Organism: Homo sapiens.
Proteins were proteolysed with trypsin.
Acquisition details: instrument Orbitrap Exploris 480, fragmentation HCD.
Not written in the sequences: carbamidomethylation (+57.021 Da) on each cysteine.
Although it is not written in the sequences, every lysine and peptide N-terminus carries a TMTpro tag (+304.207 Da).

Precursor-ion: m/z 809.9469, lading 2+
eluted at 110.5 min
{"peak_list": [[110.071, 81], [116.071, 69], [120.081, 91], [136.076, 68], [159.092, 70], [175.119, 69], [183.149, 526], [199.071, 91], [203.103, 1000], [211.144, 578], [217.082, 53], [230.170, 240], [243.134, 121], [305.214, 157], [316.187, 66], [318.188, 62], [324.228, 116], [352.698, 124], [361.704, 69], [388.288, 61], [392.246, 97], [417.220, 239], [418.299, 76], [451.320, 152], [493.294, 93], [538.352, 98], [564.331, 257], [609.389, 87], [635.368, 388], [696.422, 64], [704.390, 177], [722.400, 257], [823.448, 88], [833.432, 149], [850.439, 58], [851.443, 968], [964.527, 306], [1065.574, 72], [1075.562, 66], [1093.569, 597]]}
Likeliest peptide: STAASELEPLLPS - high
PTMs: only the fixed ones | Calculated mass: 1617.8786 Da | Precursor mass error: +0.4 ppm | Matched intensity: 78% | Bonds covered: 10 of 12 | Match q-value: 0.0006 | From protein: Lysosomal amino acid transporter 1 homolog (SLC66A1, Q6ZP29) | Neutral mass: 1617.879 Da | Stretches of unproven order: P9-L10, P12-S13
Fragment annotation: 203.103 y2, 316.187 y3, 392.246 b1, 493.294 b2, 564.331 b3, 635.368 b4, 722.400 b5, 851.443 b6, 964.527 b7, 1093.569 b8, 704.390 b5-H2O, 833.432 b6-H2O, 1075.562 b8-H2O, 823.448 a6, 1065.574 a8, 183.149 internal PL-CO, 199.071 internal SE-H2O, 211.144 internal PL, 217.082 internal SE, 243.134 internal EL, 324.228 internal PLL, 305.214 tag ion